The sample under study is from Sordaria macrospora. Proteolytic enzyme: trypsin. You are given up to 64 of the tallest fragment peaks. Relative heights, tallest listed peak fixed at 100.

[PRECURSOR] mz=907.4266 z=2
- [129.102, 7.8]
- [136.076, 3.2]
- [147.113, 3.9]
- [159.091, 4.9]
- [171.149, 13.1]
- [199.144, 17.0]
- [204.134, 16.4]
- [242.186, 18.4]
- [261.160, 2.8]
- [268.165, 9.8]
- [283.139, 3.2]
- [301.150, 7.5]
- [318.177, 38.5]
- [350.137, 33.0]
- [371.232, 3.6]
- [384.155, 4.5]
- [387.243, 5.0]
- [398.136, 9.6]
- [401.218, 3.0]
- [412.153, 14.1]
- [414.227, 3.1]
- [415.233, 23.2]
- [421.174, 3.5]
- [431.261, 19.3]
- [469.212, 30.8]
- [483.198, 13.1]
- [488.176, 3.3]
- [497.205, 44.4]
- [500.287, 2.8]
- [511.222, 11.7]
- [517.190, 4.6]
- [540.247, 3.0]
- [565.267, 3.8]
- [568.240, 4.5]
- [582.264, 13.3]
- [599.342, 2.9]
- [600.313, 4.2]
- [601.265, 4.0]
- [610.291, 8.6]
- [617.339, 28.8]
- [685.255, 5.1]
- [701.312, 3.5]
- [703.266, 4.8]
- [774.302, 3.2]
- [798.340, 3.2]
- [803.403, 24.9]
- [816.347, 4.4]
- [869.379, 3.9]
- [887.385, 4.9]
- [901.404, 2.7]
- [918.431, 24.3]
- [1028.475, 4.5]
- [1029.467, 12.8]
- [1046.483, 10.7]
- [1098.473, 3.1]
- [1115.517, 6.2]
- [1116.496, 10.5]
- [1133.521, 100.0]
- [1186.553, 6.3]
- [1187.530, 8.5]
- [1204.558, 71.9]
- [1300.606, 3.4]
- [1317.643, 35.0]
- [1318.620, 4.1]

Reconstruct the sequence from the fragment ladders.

In neutral form, the 2+ precursor at m/z 907.4266 has a mass of 1812.839 Da.

Stepping through the y ions from the C-terminus, beginning from water plus a proton (19.018):
y1 147.113: +128.095 = K
y2 204.134: +57.021 = G
y3 318.177: +114.043 = N
y4 431.261: +113.084 = L/I
y5 617.339: +186.078 = W
y(n) 803.403: +186.064 = a gap (could be W, or A + D, or E + G, in either order)
y(n) 918.431: +115.028 = D
y(n) 1046.483: +128.052 = Q
y(n) 1133.521: +87.038 = S
y(n) 1204.558: +71.037 = A
y(n) 1317.643: +113.085 = L/I
Final y -> MH+: 496.20 = unidentified residues

From a start of one proton (1.007), the b ions read from the N-terminal end:
b2 199.144: +198.137 = tentatively V + V
b3 350.137: +150.993 = C(+47.98)
b4 497.205: +147.068 = F
b5 610.291: +113.086 = L/I

What the steps support is [198.137 Da]C(triox)FLASQD[186.064 Da]WLNGK; they leave the rest open. Read L as L or I.

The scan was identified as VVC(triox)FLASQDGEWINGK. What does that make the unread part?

The gap of 198.137 is VV, calculated 198.137.
The gap of 186.064 is GE, calculated 186.064.
The peptide's calculated mass is 1812.835 Da.

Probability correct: 0.90
Labelled peaks:
ion	m/z
y1-18	129.102
y1	147.113
immonium W	159.091
a2	171.149
b2	199.144
y2	204.134
internal FL	261.160
y3-17	301.150
y3	318.177
b3	350.137
internal VC(triox)F	398.136
internal C(triox)FL	412.153
y4	431.261
a4	469.212
internal DGEW	488.176
b4	497.205
internal VC(triox)FL	511.222
y5-17	600.313
b5	610.291
y5	617.339
y7	803.403
y8-17	901.404
y8	918.431
y9-18	1028.475
y9-17	1029.467
y9	1046.483
y10-18	1115.517
y10-17	1116.496
y10	1133.521
y11-18	1186.553
y11-17	1187.530
y11	1204.558
y12-17	1300.606
y12	1317.643